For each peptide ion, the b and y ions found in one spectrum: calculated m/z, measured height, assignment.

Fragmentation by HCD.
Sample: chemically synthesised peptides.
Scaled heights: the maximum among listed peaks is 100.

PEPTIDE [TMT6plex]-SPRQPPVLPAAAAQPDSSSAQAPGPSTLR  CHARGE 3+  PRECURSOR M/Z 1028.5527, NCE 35
- 175.119   9 y1
- 285.682   1 b3²⁺
- 288.203   2 y2
- 317.202   8 b1
- 364.208   2 y7²⁺
- 389.251   1 y3
- 398.237   1 b5²⁺
- 446.764   3 b6²⁺
- 496.298   16 b7²⁺
- 552.840   39 b8²⁺
- 570.356   5 b3
- 573.336   4 y5
- 601.366   14 b9²⁺
- 630.357   7 y6
- 636.885   48 b10²⁺
- 672.404   81 b11²⁺
- 698.415   8 b4
- 707.922   89 b12²⁺
- 727.410   64 y7
- 735.863   10 y15²⁺
- 743.441   65 b13²⁺
- 798.447   24 y8
- 807.470   56 b14²⁺
- 913.510   6 b16²⁺
- 926.505   15 y9
- 957.026   1 b17²⁺
- 991.589   13 b7
- 997.543   15 y10
- 1000.542   1 b18²⁺
- 1044.058   3 b19²⁺
- 1079.576   2 b20²⁺
- 1084.575   18 y11
- 1104.673   41 b8
- 1143.606   7 b21²⁺
- 1171.607   13 y12
- 1179.124   3 b22²⁺
- 1258.639   40 y13
- 1272.763   5 b10
- 1343.800   7 b11
- 1373.666   11 y14
- 1384.228   2 y28²⁺
- 1414.837   7 b12
- 1470.718   100 y15
- 1485.874   14 b13
- 1598.777   7 y16
- 1613.932   10 b14
- 1669.814   7 y17
- 1740.851   2 y18

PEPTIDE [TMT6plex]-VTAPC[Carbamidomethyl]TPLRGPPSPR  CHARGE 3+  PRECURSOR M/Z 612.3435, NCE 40
- 175.119   85 y1
- 272.172   21 y2
- 329.239   31 b1
- 359.204   5 y3
- 383.720   2 y7²⁺
- 430.286   34 b2
- 456.257   11 y4
- 488.788   14 y9²⁺
- 501.323   100 b3
- 539.312   4 y10²⁺
- 553.309   22 y5
- 610.331   46 y6
- 613.350   10 b9²⁺
- 619.327   3 y11²⁺
- 641.861   22 b10²⁺
- 667.854   21 y12²⁺
- 690.387   12 b11²⁺
- 703.372   12 y13²⁺
- 753.896   22 y14²⁺
- 758.407   19 b5
- 766.432   3 y7
- 782.429   13 b13²⁺
- 859.455   14 b6
- 956.507   4 b7
- 1069.591   6 b8

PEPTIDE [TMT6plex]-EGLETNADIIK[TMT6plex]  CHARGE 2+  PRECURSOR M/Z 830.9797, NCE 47
- 359.213   89 b1
- 376.276   76 y1
- 416.234   100 b2
- 489.360   25 y2
- 529.318   47 b3
- 602.444   14 y3
- 658.361   41 b4
- 717.471   3 y4
- 759.409   11 b5
- 873.452   14 b6
- 902.551   1 y6
- 944.489   4 b7
- 1059.516   22 b8

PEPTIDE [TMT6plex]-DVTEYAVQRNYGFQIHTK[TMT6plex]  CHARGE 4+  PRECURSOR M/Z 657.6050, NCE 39
- 307.695   15 y3²⁺
- 345.197   50 b1
- 376.276   76 y1
- 444.266   20 b2
- 477.323   100 y2
- 530.311   3 y7²⁺
- 545.313   11 b3
- 614.382   42 y3
- 646.346   13 b9²⁺
- 674.356   40 b4
- 703.367   13 b10²⁺
- 727.466   7 y4
- 751.381   4 b17³⁺
- 784.899   6 b11²⁺
- 813.410   29 b12²⁺
- 837.419   17 b5
- 886.944   22 b13²⁺
- 908.456   18 b6
- 950.973   26 b14²⁺
- 1007.525   10 b7
- 1135.583   3 b8

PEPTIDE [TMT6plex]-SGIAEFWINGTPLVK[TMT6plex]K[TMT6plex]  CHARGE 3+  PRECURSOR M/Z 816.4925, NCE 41
- 317.202   12 b1
- 367.270   2 y2²⁺
- 374.224   20 b2
- 376.276   42 y1
- 416.805   4 y3²⁺
- 487.308   38 b3
- 521.873   39 y5²⁺
- 558.345   28 b4
- 572.397   3 y6²⁺
- 600.908   4 y7²⁺
- 657.929   5 y8²⁺
- 687.387   100 b5
- 714.471   3 y9²⁺
- 733.534   25 y2
- 832.602   14 y3
- 834.456   74 b6
- 945.686   4 y4
- 1020.535   24 b7
- 1042.739   33 y5
- 1133.619   6 b8
- 1200.808   3 y7
- 1314.851   7 y8

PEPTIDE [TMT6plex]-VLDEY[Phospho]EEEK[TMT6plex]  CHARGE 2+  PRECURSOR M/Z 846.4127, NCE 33
- 329.239   100 b1
- 376.276   57 y1
- 442.323   44 b2
- 505.318   26 y2
- 557.350   78 b3
- 634.361   13 y3
- 682.297   1 y8²⁺
- 686.392   14 b4
- 763.404   7 y4
- 929.422   3 b5
- 1006.433   6 y5
- 1058.464   5 b6
- 1135.476   14 y6
- 1187.507   6 b7
- 1250.503   13 y7
- 1316.550   8 b8
- 1363.587   18 y8

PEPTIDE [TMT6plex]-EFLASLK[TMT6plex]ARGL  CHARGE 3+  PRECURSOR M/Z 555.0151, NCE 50
- 132.102   7 y1
- 189.123   6 y2
- 359.213   100 b1
- 387.263   5 y5²⁺
- 416.262   11 y4
- 506.281   98 b2
- 522.840   7 y8²⁺
- 619.365   61 b3
- 624.392   7 b7²⁺
- 690.402   35 b4
- 773.519   6 y5
- 777.434   24 b5
- 973.636   11 y7
- 1044.673   14 y8
- 1157.757   7 y9